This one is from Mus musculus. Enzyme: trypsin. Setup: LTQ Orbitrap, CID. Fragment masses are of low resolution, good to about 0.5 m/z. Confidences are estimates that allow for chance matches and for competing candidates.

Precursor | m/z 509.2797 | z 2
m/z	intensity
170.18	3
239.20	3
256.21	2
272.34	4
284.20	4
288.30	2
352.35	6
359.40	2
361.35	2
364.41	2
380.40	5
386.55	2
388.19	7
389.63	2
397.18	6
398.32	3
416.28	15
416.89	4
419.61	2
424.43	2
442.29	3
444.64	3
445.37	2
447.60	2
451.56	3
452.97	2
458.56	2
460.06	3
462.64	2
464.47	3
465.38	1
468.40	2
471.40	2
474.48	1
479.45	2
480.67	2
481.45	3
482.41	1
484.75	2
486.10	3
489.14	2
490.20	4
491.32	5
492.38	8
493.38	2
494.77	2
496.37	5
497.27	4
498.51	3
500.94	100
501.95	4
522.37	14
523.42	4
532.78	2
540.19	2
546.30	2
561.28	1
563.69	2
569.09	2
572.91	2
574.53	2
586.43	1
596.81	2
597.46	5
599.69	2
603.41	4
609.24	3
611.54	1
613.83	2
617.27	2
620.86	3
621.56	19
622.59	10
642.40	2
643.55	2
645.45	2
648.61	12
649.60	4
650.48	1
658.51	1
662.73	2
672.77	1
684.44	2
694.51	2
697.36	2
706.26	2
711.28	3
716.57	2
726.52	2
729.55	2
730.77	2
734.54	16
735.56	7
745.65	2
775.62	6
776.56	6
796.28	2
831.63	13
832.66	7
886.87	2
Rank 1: WPIVYSPR
Est. probability: 0.99
Mods: none; Elemental formula: C50H72N12O11; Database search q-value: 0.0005; Species: Mus musculus; Precursor neutral mass: 1016.545 Da
Peaks accounted for: 272.34 y2, 522.37 y4, 621.56 y5, 734.54 y6, 831.63 y7, 416.28 y7^2, 284.20 b2, 496.37 b4, 603.41 y5-H2O, 716.57 y6-H2O, 256.21 a2, 523.42 y4 M+1, 622.59 y5 M+1, 735.56 y6 M+1, 832.66 y7 M+1